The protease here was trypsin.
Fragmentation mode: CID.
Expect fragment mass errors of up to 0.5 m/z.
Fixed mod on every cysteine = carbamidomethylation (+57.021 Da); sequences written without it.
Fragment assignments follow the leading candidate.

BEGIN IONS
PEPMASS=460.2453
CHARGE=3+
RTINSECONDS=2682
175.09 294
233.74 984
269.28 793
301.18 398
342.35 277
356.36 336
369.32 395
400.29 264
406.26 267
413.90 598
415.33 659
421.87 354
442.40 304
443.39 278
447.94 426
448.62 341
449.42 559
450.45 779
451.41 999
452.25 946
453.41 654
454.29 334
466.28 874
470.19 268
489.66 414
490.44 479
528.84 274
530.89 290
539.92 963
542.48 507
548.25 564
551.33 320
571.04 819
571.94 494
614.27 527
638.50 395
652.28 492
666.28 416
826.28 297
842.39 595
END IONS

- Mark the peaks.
  y1	175.09
b2	301.18
y3	369.32
b3	400.29
y11³⁺	406.26
b7²⁺	421.87
y4	466.28
y9²⁺	490.44
y10-H2O²⁺	530.89
y10²⁺	539.92
b5	614.27
y6	652.28
b7	842.39

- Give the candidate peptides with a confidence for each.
    YHVTIIDAPGHR [0.99]